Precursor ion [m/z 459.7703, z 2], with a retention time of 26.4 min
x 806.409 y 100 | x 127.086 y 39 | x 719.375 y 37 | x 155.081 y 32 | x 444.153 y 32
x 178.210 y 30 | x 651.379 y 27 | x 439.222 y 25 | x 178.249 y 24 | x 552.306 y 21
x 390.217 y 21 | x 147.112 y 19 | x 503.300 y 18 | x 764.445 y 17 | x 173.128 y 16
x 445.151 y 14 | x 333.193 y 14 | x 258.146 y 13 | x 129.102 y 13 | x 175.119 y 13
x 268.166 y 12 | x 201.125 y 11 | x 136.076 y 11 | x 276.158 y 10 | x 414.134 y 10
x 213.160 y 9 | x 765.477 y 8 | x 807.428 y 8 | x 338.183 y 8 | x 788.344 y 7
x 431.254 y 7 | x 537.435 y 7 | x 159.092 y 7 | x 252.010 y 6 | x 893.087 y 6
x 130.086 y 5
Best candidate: GPLVIYEK
Confidence: 99%
Close rivals: none found
Elemental formula: C44H71N9O12
Theoretical neutral mass: 917.5222 Da
Error: +4.2 ppm
Matched intensity: 38%
Bonds covered: 7 of 7
Stretches of unproven order: none
Annotation:
a2: 127.086
b2: 155.081
y5: 651.379
y3: 439.222
y4: 552.306
y1: 147.112
y6: 764.445
y2-H2O: 258.146
y1-H2O: 129.102
b3: 268.166
imm. Y: 136.076
y2: 276.158
y7^2: 431.254
y1-NH3: 130.086

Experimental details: The biological material was derived from Pyropia haitanensis. Recorded for this sample: material: thalli; treatment: hydrated (control). Digest: trypsin. Recorded with HCD fragmentation (instrument: Orbitrap Fusion Lumos).